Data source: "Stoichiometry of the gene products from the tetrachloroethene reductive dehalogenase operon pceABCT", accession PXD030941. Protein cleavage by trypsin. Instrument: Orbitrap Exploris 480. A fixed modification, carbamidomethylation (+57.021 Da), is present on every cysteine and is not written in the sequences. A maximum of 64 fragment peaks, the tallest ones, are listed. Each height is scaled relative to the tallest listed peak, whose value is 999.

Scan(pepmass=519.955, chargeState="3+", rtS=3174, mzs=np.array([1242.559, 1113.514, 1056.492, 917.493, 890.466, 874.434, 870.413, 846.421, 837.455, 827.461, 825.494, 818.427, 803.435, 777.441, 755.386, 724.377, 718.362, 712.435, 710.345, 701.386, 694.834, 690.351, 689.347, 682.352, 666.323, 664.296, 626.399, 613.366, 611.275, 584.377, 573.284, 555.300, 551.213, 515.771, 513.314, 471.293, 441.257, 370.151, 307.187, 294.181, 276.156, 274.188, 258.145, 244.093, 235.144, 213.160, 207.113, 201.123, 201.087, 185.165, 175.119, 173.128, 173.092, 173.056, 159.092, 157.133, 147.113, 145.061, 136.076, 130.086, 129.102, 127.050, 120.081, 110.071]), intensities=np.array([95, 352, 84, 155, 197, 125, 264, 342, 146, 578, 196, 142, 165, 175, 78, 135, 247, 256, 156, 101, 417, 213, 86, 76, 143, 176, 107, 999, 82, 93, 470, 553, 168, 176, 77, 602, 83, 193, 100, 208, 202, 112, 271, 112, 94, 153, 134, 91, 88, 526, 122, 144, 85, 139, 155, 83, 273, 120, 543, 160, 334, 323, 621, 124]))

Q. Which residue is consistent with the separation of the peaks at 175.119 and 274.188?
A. The separation is 99.069, consistent with valine (V) at residue mass 99.068.

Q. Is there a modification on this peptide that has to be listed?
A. No.

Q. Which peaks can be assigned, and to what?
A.
- 175.12: y1 +R
- 274.19: y2 +V
- 613.37: y5 +PIE
- 307.19: y5²⁺
- 712.44: y6 +V
- 441.26: b5
- 555.30: b6 +N
- 718.36: b7 +Y
- 846.42: b8 +Q
- 120.08: b2-NH3²⁺
- 818.43: a8
- 136.08: immonium Y

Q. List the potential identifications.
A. RVGGANYQVPIEVR (confidence 99%)